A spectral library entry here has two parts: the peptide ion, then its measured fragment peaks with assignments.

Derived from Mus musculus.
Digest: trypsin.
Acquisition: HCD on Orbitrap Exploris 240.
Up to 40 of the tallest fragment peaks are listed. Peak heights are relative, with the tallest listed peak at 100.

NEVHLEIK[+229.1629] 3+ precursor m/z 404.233
110.070 : 63 = immonium H
136.037 : 7
157.059 : 4
166.059 : 8
167.043 : 3
197.125 : 4
199.068 : 4
209.137 : 3 = internal-VH-CO
216.095 : 5 = a2
220.105 : 5
223.152 : 9 = internal-HL-CO
230.167 : 19 = tag ion
237.131 : 10 = internal-VH
248.177 : 4
251.146 : 10 = internal-HL
263.099 : 5
348.161 : 6 = internal-EVH-H2O
350.214 : 4 = internal-VHL
359.244 : 3 = y1-NH3
362.177 : 5 = internal-HLE-H2O
366.171 : 5 = internal-EVH
375.267 : 3
376.156 : 4
376.270 : 100 = y1
380.187 : 5 = internal-HLE
421.177 : 16
428.150 : 4
434.770 : 6 = y5++
446.160 : 16
463.187 : 4 = b4-NH3
489.238 : 3
489.352 : 33 = y2
516.248 : 2
534.259 : 8
559.242 : 5
600.383 : 8 = y3-H2O
618.393 : 26 = y3
663.299 : 8
688.281 : 4
731.474 : 22 = y4
Confidence in the match: firm

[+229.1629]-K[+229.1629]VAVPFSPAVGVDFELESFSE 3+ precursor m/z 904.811
110.070 : 11
120.079 : 100 = immonium F
136.074 : 28
159.089 : 11
175.116 : 10
207.110 : 17 = internal-FS-CO
228.100 : 22
228.110 : 10
230.166 : 50 = tag ion
235.089 : 16 = y2
235.104 : 22 = internal-FS
248.177 : 17
268.161 : 9 = internal-AVP
277.114 : 18 = internal-FE
325.181 : 9 = internal-PAVG
369.219 : 15
371.185 : 11 = internal-VGVD
376.270 : 51
379.265 : 14 = b3++
428.798 : 30 = b4++
447.305 : 16
489.353 : 9
539.274 : 10 = internal-PAVGVD
548.353 : 15
550.856 : 25 = b6++
585.366 : 33 = b7-H2O++
594.372 : 95 = b7++
642.896 : 10 = b8++
664.419 : 13
678.415 : 85 = b9++
727.948 : 31 = b10++
756.458 : 52 = b11++
757.521 : 25 = b3
856.588 : 70 = b4
863.505 : 32 = b13++
1058.497 : 15
1100.704 : 10 = b6
1173.052 : 12
1187.733 : 28 = b7
1307.652 : 10
Confidence in the match: firm

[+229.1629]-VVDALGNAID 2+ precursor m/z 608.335
120.079 : 2
141.064 : 2
155.043 : 1
157.131 : 5 = internal-AL-CO
158.090 : 2 = internal-NA-CO
172.069 : 11 = internal-GN
185.125 : 3 = internal-AL
186.084 : 3 = internal-NA
198.084 : 3
230.166 : 9 = tag ion
243.105 : 5 = internal-GNA
247.125 : 6 = y2
254.146 : 1
285.151 : 3 = internal-LGN
301.239 : 5 = a1
311.166 : 3
329.233 : 14 = b1
364.225 : 2
376.269 : 4
392.736 : 2
428.300 : 8 = b2
433.289 : 2
462.271 : 1
485.274 : 9
543.325 : 49 = b3
561.345 : 1
586.368 : 3 = a4
614.361 : 100 = b4
699.451 : 6 = a5
709.433 : 1 = b5-H2O
716.439 : 1
727.442 : 30 = b5
784.399 : 2
784.463 : 63 = b6
784.526 : 1
853.483 : 3
870.510 : 10 = a7
898.504 : 37 = b7
941.546 : 4 = a8
969.541 : 10 = b8
Confidence in the match: firm

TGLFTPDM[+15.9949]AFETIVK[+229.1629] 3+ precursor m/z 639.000
120.079 : 56 = immonium F
159.074 : 11 = b2
185.089 : 4 = internal-PD-CO
187.141 : 11
213.084 : 9 = internal-PD
230.166 : 28 = tag ion
249.120 : 6 = internal-FT
263.065 : 3 = internal-DM[+15.9949]
272.156 : 14 = b3
277.114 : 3 = internal-FE
296.120 : 4
315.254 : 5
343.249 : 8
360.117 : 20 = internal-PDM[+15.9949]
376.270 : 58 = y1
431.152 : 13 = internal-PDM[+15.9949]A
456.332 : 3
474.334 : 4
475.337 : 100 = y2
523.335 : 9
550.224 : 7
571.357 : 16
578.219 : 5 = internal-PDM[+15.9949]AF
588.419 : 18 = y3
642.393 : 9
643.263 : 3
689.464 : 23 = y4
707.453 : 12
755.474 : 9
790.292 : 4
800.495 : 7 = y5-H2O
818.505 : 11 = y5
822.477 : 6
932.400 : 3 = b9-H2O
935.561 : 11
965.570 : 4 = y6
1048.641 : 4
1119.678 : 8
1120.678 : 10
1122.690 : 5
Confidence in the match: good